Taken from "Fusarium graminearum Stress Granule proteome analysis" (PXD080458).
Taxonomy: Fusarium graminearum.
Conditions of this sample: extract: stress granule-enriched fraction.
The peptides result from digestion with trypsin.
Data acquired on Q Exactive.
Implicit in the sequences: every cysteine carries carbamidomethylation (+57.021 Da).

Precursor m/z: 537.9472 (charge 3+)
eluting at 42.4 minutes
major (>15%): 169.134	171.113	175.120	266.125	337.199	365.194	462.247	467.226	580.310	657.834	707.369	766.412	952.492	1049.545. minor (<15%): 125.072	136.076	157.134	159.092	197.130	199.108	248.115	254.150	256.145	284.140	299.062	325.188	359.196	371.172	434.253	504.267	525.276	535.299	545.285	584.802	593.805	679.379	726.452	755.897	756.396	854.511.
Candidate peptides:
1. TPVGAHPWSVIYER | 99%
Modified residues: none
Elemental formula: C75H110N20O20
Calculated monoisotopic mass: 1610.8205 Da
Precursor error: -0.5 ppm
Protein: Tryptophan synthase beta chain-like PALP domain-containing protein (FUG_LOCUS35182, A0A2H3FTP3)
Location: 305-318
Residues the ladder does not order: G4-A5, Y12-E13
Fragment assignments:
* 175.120 = y1
* 467.226 = y3
* 580.310 = y4
* 679.379 = y5
* 766.412 = y6
* 952.492 = y7
* 1049.545 = y8
* 525.276 = y8²⁺
* 593.805 = y9²⁺
* 657.834 = y11²⁺
* 707.369 = y12²⁺
* 755.897 = y13²⁺
* 504.267 = y13³⁺
* 199.108 = b2
* 584.802 = y9-H2O²⁺
* 545.285 = b6-H2O
* 171.113 = a2
* 169.134 = internal PV-CO
* 197.130 = internal PV
* 254.150 = internal PVG
* 256.145 = internal PW-CO
* 266.125 = internal GAH
* 284.140 = internal PW
* 325.188 = internal PVGA
* 365.194 = internal VGAH
* 371.172 = internal PWS
* 462.247 = internal PVGAH
* 136.076 = immonium Y
* 159.092 = immonium W
* 756.396 = y13²⁺+i